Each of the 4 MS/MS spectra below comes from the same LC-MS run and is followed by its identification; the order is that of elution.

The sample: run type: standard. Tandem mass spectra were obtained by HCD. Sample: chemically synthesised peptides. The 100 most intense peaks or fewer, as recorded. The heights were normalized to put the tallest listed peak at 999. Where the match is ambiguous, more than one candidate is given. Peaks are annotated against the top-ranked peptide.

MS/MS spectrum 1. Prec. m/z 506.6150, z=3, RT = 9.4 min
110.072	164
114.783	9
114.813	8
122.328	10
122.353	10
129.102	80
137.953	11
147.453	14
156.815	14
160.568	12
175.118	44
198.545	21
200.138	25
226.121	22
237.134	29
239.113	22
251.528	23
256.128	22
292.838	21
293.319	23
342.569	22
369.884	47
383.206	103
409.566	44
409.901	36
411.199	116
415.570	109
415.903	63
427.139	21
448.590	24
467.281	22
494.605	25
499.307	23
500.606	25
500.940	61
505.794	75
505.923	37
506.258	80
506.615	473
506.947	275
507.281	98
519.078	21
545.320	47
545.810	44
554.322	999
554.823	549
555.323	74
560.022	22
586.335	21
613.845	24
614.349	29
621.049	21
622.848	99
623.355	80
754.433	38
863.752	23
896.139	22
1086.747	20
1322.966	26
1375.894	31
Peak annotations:
175.12 y1 +R
499.31 y4 +PAR
586.34 y5 +S
754.43 y7 +PA
554.32 y11++
622.85 y12++ +H
415.57 y12+++
448.59 y13+++ +V
411.20 b4
545.32 y11-H2O++
545.81 y11-NH3++
613.85 y12-H2O++
256.13 b3-H2O
500.61 prec-H2O+++
500.94 prec-NH3+++
506.62 prec+++
200.14 internal-AK
237.13 internal-VH
110.07 imm(H)
415.90 y12+++ isotope
506.95 prec+++ isotope
507.28 prec+++ 2nd isotope
554.82 y11++ isotope
555.32 y11++ 2nd isotope
614.35 y12-H2O++ isotope
623.36 y12++ isotope
Candidates:
1. SSVHPGAKPASPARR (prob. 90%)
PTMs: none

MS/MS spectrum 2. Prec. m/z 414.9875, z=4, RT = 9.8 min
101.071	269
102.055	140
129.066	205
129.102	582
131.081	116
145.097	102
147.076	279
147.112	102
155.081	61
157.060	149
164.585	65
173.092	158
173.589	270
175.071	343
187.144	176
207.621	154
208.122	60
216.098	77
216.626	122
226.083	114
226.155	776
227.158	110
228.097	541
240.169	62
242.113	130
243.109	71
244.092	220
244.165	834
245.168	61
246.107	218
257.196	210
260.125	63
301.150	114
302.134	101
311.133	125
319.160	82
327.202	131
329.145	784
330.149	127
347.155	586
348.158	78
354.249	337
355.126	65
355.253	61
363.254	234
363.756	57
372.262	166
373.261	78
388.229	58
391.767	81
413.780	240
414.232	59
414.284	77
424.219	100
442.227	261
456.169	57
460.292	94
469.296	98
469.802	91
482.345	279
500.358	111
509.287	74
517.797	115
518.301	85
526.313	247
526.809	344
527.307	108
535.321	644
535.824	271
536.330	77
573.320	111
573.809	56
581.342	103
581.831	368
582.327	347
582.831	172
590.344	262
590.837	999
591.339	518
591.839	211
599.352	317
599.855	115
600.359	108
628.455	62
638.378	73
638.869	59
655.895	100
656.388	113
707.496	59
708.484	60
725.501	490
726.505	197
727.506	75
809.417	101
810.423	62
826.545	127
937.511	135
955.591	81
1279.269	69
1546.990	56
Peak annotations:
147.11 y1 +K
244.17 y2 +P
372.26 y3 +K
500.36 y4 +K
628.46 y5 +K
725.50 y6 +P
363.25 y6++
826.55 y7 +T
955.59 y8 +E
535.32 y9++ +N
599.35 y10++ +Q
655.90 y11++ +I
175.07 b2 +SS
246.11 b3 +A
347.16 b4 +T
129.10 y1-H2O
226.16 y2-H2O
354.25 y3-H2O
482.35 y4-H2O
708.48 y6-NH3
469.30 y8-H2O++
526.31 y9-H2O++
526.81 y9-NH3++
590.34 y10-H2O++
590.84 y10-NH3++
157.06 b2-H2O
228.10 b3-H2O
329.15 b4-H2O
442.23 b5-H2O
147.08 a2
319.16 a4
145.10 internal-AT-CO
155.08 internal-AT-H2O
173.09 internal-AT
216.10 internal-NE-CO
226.08 internal-NE-H2O
242.11 internal-SAT-H2O
243.11 internal-QN
244.09 internal-NE
257.20 internal-KK
260.13 internal-SAT
327.20 internal-TPK
414.23 internal-ATIQ
101.07 imm(Q)
102.06 imm(E)
227.16 y2-H2O isotope
245.17 y2 isotope
330.15 b4-H2O isotope
348.16 b4 isotope
355.25 y3-H2O isotope
363.76 y6++ isotope
469.80 y8-H2O++ isotope
527.31 y9-NH3++ isotope
535.82 y9++ isotope
536.33 y9++ 2nd isotope
591.34 y10-NH3++ isotope
591.84 y10-NH3++ 2nd isotope
599.86 y10++ isotope
600.36 y10++ 2nd isotope
726.51 y6 isotope
727.51 y6 2nd isotope
Candidates:
1. SSATIQNETPKKKPK (prob. 99%)
PTMs: none

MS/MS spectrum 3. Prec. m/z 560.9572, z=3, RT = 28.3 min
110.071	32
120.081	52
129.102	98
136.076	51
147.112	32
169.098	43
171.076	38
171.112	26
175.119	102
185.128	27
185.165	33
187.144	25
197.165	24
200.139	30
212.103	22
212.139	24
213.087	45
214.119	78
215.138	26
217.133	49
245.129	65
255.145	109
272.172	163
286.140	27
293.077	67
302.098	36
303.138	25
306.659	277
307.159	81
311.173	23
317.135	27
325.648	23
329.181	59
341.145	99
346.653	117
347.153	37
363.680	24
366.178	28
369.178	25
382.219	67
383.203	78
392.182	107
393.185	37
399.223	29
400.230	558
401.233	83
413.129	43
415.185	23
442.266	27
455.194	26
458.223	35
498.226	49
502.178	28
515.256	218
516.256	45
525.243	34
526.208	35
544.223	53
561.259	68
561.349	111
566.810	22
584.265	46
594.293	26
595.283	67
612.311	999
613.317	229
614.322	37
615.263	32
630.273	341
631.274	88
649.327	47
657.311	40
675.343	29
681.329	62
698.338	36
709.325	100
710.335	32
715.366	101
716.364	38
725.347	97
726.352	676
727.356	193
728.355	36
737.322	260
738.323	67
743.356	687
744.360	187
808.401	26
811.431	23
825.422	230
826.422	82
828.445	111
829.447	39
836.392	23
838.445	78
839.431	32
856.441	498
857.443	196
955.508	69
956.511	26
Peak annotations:
175.12 y1 +R
272.17 y2 +P
400.23 y3 +Q
515.26 y4 +D
612.31 y5 +P
306.66 y5++
726.35 y6 +N
363.68 y6++
825.42 y7 +V
200.14 b2 +KA
329.18 b3 +E
458.22 b4 +E
630.27 b6 +GD
743.36 b7 +L
856.44 b8 +L
955.51 b9 +V
255.15 y2-NH3
382.22 y3-H2O
383.20 y3-NH3
594.29 y5-H2O
595.28 y5-NH3
709.33 y6-NH3
808.40 y7-NH3
311.17 b3-H2O
725.35 b7-H2O
715.37 a7
828.45 a8
212.10 internal-NP
213.09 internal-PD
214.12 internal-VN
286.14 internal-GDL
302.10 internal-EGD
341.15 internal-PDQ
399.22 internal-GDLL
415.19 internal-EGDL
307.16 y5++ isotope
401.23 y3 isotope
516.26 y4 isotope
613.32 y5 isotope
614.32 y5 2nd isotope
631.27 b6 isotope
716.36 a7 isotope
727.36 y6 isotope
728.36 y6 2nd isotope
744.36 b7 isotope
826.42 y7 isotope
829.45 a8 isotope
857.44 b8 isotope
956.51 b9 isotope
Candidates:
1. KAEEGDLLVNPDQPR (prob. 99%)
PTMs: none

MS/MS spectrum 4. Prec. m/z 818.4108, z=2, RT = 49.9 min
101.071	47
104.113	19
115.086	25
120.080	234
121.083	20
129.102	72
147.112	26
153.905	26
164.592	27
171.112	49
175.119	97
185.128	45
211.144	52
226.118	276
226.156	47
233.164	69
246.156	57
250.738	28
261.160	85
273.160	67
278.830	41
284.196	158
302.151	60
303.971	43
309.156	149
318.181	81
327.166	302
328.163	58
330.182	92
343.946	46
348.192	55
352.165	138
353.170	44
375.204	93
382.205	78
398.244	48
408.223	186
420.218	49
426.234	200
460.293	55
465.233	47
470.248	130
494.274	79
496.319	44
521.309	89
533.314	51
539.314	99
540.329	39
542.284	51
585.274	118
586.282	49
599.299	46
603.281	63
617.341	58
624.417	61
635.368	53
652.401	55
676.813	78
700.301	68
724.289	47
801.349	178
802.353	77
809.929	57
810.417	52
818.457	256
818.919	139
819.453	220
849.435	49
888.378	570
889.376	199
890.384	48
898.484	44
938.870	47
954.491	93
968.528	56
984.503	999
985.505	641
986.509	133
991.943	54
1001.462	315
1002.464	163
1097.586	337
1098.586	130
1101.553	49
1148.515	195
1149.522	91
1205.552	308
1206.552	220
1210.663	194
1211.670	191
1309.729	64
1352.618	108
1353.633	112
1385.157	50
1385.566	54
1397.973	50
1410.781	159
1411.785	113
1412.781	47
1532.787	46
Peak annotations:
175.12 y1 +R
246.16 y2 +A
470.25 y4 +SH
585.27 y5 +D
700.30 y6 +D
801.35 y7 +T
888.38 y8 +S
1001.46 y9 +L
1205.55 y11 +GF
603.28 y11++
1352.62 y12 +F
676.81 y12++
171.11 b2 +LG
284.20 b3 +I
617.34 b6-H2O
318.18 internal-GIF
330.18 internal-FLS-H2O
348.19 internal-FLS
352.17 internal-FGF
375.20 internal-GIFG
120.08 imm(F)
121.08 imm(F) isotope
353.17 internal-FGF isotope
586.28 y5 isotope
802.35 y7 isotope
889.38 y8 isotope
890.38 y8 2nd isotope
1002.46 y9 isotope
1206.55 y11 isotope
1353.63 y12 isotope
Candidates:
1. LGIFGFLSTDDSHAR (prob. 99%)
PTMs: none
Probable co-eluting peptide: PQTVILPGPAPWGFR, charge 2, m/z 818.45; its peaks: b2 226.12, b3 327.17, b4 426.23, b5 539.31, b6 652.40, y9 984.50, y10 1097.59, y11 1210.66, y13 1410.78